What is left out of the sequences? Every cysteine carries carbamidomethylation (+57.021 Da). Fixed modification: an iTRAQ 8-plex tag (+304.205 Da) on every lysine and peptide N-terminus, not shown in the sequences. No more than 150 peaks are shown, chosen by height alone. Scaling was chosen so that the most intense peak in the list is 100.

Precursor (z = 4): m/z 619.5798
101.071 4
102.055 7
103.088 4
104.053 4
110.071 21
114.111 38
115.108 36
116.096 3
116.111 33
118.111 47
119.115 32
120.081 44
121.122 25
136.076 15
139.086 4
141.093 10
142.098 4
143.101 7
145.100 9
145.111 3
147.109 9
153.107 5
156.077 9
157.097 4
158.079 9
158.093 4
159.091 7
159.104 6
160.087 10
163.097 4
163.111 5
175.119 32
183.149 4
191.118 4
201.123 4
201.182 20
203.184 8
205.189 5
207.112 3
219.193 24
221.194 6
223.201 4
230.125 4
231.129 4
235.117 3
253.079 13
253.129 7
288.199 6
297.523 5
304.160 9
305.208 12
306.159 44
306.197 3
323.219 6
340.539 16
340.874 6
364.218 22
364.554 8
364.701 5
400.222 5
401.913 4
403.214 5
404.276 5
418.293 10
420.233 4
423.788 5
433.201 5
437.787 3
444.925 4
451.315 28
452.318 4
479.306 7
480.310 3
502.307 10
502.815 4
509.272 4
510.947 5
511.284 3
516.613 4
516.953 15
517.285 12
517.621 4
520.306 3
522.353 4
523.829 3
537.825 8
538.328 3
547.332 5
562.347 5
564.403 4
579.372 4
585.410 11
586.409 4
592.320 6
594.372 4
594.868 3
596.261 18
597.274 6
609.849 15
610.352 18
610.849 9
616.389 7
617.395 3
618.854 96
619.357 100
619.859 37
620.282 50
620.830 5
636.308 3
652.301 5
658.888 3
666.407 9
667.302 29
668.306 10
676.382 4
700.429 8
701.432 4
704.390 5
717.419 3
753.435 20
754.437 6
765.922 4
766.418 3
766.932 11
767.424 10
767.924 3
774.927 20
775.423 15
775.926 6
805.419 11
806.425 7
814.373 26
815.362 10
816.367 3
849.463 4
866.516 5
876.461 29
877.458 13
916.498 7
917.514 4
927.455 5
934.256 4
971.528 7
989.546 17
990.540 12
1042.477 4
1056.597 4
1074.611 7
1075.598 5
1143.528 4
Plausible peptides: unassigned

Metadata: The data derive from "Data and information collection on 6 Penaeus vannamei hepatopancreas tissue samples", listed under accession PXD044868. The origin of the sample is Penaeus vannamei. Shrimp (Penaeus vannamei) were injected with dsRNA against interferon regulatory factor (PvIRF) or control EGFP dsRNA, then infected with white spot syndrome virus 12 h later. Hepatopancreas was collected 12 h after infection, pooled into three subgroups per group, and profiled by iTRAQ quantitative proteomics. Sample conditions: material: hepatopancreas; treatment: white spot syndrome virus infection; time: 12 h post infection. enzyme=trypsin. Instrument for these spectra: Q Exactive HF.